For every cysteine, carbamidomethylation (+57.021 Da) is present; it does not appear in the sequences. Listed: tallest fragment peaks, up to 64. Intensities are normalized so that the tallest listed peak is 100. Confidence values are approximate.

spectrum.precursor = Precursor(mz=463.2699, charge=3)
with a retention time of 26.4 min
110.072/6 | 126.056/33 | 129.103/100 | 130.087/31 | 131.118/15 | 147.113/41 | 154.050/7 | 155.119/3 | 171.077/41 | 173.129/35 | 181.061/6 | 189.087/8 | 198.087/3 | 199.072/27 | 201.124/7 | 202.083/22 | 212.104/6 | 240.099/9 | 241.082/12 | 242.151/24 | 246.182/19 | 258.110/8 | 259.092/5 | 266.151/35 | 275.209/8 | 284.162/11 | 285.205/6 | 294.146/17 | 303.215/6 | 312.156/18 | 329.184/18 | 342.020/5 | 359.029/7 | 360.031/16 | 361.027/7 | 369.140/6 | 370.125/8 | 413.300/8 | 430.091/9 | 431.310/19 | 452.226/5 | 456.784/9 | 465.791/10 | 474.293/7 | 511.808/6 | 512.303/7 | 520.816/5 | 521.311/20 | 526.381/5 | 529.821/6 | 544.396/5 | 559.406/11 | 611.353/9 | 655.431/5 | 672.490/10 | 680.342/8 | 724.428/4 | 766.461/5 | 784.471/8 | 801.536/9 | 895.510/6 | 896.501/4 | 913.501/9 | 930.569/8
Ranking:
1) ESLQEELKRKK (confidence 0.99)
Formula: C59H106N18O20 | Calculated mass: 1386.7831 Da | Precursor mass error: +3.4 ppm | Cleavages seen: 8 of 10 | Taxon: Homo sapiens | Neutral mass: 1386.788 Da | Order not shown by the fragments: E1-L3
Fragment assignments: y1-H2O (129.10), y1 (147.11), y1-NH3 (130.09), b2-H2O (199.07), y8-NH3 2+ (521.31), y3 (431.31), internal SLQ (329.18), b3-H2O (312.16), y4 (559.41), y7 2+ (465.79), y5 (672.49), y6 (801.54), y7-H2O 2+ (456.78), y2 (275.21), a2 (189.09), y3-H2O (413.30), y7 (930.57), y8 2+ (529.82), internal LKRK (526.38), y8-H2O 2+ (520.82)

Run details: The sample analysed here came from Homo sapiens. The protease here was trypsin. Note that fragmentation was by HCD.